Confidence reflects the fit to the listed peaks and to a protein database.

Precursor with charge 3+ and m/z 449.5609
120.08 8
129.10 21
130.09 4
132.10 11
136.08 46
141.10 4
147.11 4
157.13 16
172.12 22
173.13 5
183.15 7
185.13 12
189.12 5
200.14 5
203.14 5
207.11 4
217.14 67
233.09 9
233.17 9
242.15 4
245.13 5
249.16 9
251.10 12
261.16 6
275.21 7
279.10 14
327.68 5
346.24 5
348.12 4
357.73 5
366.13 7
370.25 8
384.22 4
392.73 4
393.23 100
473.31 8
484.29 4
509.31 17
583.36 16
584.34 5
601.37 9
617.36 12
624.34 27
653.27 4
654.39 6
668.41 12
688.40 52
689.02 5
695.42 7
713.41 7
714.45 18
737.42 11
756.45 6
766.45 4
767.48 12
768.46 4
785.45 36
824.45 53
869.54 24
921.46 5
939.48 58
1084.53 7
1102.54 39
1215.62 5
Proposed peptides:
1. MIYDSLDYAKK, 99%
Mods: none
Formula: C61H95N13O19S
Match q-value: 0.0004
Species: Homo sapiens
Precursor neutral mass: 1345.661 Da
Order not shown by the fragments: none
Assignments: 217.14 = a(2), 939.48 = y(8), 824.45 = y(7), 136.08 = Y immonium, 1102.54 = y(9), 624.34 = y(5), 129.10 = y(1)-H2O, 509.31 = y(4), 737.42 = y(6), 1084.53 = y(9)-H2O, 275.21 = y(2), 366.13 = int(YDS), 1215.62 = y(10), 346.24 = y(3), 921.46 = y(8)-H2O, 245.13 = b(2), 348.12 = int(YDS-H2O), 130.09 = y(1)-NH3, 147.11 = y(1)

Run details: Organism of origin: Homo sapiens. The sample: material: primary tumor tissue (colon); clinical group: colorectal adenocarcinoma; extract: HLA class I peptides (W6/32 immunoprecipitation). Note that the peptides were measured with no protease digestion. The measurements were made on Orbitrap Ascend.